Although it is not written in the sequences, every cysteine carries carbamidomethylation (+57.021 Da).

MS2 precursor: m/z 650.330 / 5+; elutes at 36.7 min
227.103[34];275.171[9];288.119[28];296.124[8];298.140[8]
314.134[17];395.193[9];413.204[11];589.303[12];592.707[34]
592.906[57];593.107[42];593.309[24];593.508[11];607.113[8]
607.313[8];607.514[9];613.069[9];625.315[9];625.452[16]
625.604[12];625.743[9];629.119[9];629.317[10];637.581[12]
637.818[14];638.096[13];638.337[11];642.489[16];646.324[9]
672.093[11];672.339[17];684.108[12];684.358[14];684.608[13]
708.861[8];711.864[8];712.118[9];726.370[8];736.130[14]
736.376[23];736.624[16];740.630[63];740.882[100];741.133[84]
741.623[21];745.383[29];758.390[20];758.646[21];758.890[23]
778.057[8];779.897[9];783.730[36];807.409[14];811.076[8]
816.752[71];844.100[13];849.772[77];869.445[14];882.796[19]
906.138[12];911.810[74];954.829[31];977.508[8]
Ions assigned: y22³⁺ 849.772, y24³⁺ 911.810, y21³⁺ 816.752, y26⁵⁺ isotope 592.906, y26⁵⁺ 2nd isotope 593.107, y20³⁺ 783.730, y26⁵⁺ 592.707, y25³⁺ 954.829, y19³⁺ 745.383, b3 288.119, y26⁵⁺ 3rd isotope 593.309, y23³⁺ 882.796, internal PES 314.134, y7 807.409, internal PESV 413.204, y2 275.171, y7-H2O²⁺ 395.193, y14²⁺ 779.897, y9 977.508, internal EAP 298.140, internal PES-H2O 296.124
Leading candidate: SEAPESVVVDYNNRKPVNRDGLSSSRDQK selected as M+1, strong, 90%
Molecular formula: C134H220N44O50 | Share of listed intensity explained: 44% | Backbone bonds with an ion: 12 of 28 | Protein match: Zinc finger and BTB domain-containing protein 10 (ZBTB10, Q96DT7) | Position in protein: 469-497 | Species: Homo sapiens | Measured neutral mass: 3246.614 Da (M+1 peak) | Residues whose order the peaks leave open: S1-A3, Y11-K15, P16-D20, G21-L22, S23-D27, Q28-K29

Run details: Species of origin: Homo sapiens. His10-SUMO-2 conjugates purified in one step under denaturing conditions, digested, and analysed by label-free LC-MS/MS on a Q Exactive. Recorded for this sample: strain: U2OS; treatment: hydroxyurea; time: 24 h; extract: His10-SUMO-2 conjugate purification (denaturing). enzyme=trypsin. Spectra were acquired by HCD fragmentation.